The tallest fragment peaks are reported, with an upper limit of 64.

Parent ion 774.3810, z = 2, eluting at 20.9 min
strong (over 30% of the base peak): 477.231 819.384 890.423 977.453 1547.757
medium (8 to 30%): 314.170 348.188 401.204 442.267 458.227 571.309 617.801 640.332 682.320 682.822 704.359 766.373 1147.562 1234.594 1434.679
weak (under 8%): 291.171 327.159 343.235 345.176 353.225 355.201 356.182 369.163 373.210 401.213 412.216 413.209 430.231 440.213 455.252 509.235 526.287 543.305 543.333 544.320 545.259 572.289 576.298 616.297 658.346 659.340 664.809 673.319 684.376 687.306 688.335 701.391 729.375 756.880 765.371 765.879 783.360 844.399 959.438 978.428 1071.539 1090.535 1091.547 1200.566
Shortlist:
- LAESGLSADQVEGSGK (very high, 99%)
Modified residues: none; Elemental formula: C63H106N18O27; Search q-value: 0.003; Source protein: Dihydrolipoyllysine-residue succinyltransferase component of 2-oxoglutarate dehydrogenase complex (sucB, Q57AX6); Protein's organism: Brucella abortus; Peptide ends: one end was not made by the enzyme; Order taken from the database: S14-K16
Peak assignments:
291.17 → y3
348.19 → y4
477.23 → y5
576.30 → y6
704.36 → y7
819.38 → y8
890.42 → y9
977.45 → y10
1090.54 → y11
1147.56 → y12
1234.59 → y13
617.80 → y13++
682.32 → y14++
1434.68 → y15
314.17 → b3
401.20 → b4
458.23 → b5
571.31 → b6
658.35 → b7
729.38 → b8
844.40 → b9
1071.54 → b11
1200.57 → b12
959.44 → y10-H2O
673.32 → y14-H2O++
440.21 → b5-H2O
640.33 → b7-H2O
373.21 → a4
430.23 → a5
765.37 → parent-H2O++
765.88 → parent-NH3++
1547.76 → parent
345.18 → internal-SGLS
682.82 → y14++ isotope
1091.55 → y11 isotope

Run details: Sample species: Brucella abortus. Sample details: material: cell lysate; extract: Strep-tag affinity pull-down of MpcA (MagStrep XT beads). The digesting enzyme was trypsin. Instrument: timsTOF Pro.